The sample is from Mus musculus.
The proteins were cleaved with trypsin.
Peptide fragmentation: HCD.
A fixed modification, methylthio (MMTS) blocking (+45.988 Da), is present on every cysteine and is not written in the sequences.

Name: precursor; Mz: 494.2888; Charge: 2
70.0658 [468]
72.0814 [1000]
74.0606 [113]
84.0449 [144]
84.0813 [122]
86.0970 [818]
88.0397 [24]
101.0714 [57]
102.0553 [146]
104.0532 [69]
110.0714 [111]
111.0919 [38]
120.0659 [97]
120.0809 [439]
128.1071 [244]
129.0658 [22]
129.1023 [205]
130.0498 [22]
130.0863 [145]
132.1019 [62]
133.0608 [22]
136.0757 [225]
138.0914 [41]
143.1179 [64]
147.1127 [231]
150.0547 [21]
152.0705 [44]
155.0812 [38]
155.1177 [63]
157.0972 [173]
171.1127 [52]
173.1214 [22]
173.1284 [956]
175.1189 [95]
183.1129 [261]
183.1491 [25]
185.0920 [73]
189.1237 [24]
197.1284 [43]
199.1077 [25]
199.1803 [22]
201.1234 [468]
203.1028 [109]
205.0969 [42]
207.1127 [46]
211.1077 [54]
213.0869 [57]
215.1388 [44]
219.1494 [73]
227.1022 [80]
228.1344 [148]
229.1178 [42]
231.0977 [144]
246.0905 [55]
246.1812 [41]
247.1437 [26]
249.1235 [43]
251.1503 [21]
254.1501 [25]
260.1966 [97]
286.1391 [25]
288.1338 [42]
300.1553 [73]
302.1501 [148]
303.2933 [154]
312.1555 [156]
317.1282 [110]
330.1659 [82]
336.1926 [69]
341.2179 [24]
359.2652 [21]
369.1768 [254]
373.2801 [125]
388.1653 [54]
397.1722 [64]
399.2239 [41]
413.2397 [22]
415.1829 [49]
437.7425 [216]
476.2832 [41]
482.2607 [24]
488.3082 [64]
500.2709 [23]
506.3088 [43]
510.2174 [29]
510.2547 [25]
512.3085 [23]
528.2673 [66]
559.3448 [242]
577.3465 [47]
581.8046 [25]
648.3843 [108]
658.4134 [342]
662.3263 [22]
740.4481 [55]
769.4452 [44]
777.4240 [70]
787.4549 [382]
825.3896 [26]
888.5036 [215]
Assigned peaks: 147.11 -> y1+, 260.20 -> y2+, 373.28 -> y3+, 488.31 -> y4+, 559.34 -> y5+, 658.41 -> y6+, 787.45 -> y7+, 888.50 -> y8+, 201.12 -> b2+, 330.17 -> b3+, 500.27 -> b5+, 129.10 -> y1-H2O+, 130.09 -> y1-NH3+, 769.45 -> y7-H2O+, 183.11 -> b2-H2O+, 312.16 -> b3-H2O+, 482.26 -> b5-H2O+, 173.13 -> a2+, 143.12 -> int VA-CO, 171.11 -> int VA, 203.10 -> int TE-CO, 211.11 -> int EV-H2O, 213.09 -> int TE-H2O, 229.12 -> int EV, 231.10 -> int TE, 286.14 -> int VAD, 300.16 -> int EVA, 399.22 -> int VADL, 413.24 -> int ADLL, 415.18 -> int EVAD, 72.08 -> immonium V, 74.06 -> immonium T, 84.04 -> immonium E-H2O, 84.08 -> immonium K-NH3, 86.10 -> immonium L/I, 88.04 -> immonium D, 102.06 -> immonium E
Peptide: VTEVADLLK
Est. probability: 99%
Other possibilities: nothing close
Chemical formula: C44H78N10O15
Calculated monoisotopic mass: 986.5648 Da
Precursor mass error: -1.8 ppm
Bonds covered: 8 of 8
Protein match: DNA mismatch repair protein Msh6 (Msh6, P54276)
Organism: Mus musculus
Observed mass: 986.563 Da
Order taken from the database: none